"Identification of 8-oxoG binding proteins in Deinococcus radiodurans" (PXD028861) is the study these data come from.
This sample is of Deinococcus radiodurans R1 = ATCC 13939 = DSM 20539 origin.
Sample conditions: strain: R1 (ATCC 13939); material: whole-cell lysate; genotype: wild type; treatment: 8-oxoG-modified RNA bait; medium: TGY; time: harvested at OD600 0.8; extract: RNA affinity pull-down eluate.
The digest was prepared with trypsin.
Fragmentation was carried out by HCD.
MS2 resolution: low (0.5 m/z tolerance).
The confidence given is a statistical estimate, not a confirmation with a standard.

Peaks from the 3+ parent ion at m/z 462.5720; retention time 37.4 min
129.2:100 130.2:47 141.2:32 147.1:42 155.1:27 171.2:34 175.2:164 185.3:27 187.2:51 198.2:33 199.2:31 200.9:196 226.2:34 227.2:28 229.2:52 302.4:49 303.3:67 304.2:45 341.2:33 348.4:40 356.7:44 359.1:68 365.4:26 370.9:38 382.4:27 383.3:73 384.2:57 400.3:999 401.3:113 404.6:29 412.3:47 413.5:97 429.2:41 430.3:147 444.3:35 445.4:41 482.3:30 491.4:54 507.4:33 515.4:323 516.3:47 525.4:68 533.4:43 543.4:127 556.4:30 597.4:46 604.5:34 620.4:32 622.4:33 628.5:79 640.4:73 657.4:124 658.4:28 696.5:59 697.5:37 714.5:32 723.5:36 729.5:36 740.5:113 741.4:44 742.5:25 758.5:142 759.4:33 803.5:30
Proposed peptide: KGEDLNTLDPQR
Assignment confidence: almost certain
Matched intensity: 62%
Bonds covered: 8 of 11
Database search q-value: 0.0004
Organism: Deinococcus radiodurans
Observed mass: 1384.694 Da
Assignments: 175.2: y1, 200.9: y3 2+, 303.3: y2, 365.4: y6 2+, 382.4: y3-H2O, 383.3: y3-NH3, 400.3: y3, 401.3: y3 13C, 412.3: b4-H2O, 413.5: y7-H2O 2+, 430.3: b4, 515.4: y4, 516.3: y4 13C, 525.4: b5-H2O, 543.4: b5, 657.4: b6, 658.4: b6 13C, 729.5: y6, 740.5: b7-H2O, 758.5: b7, 759.4: b7 13C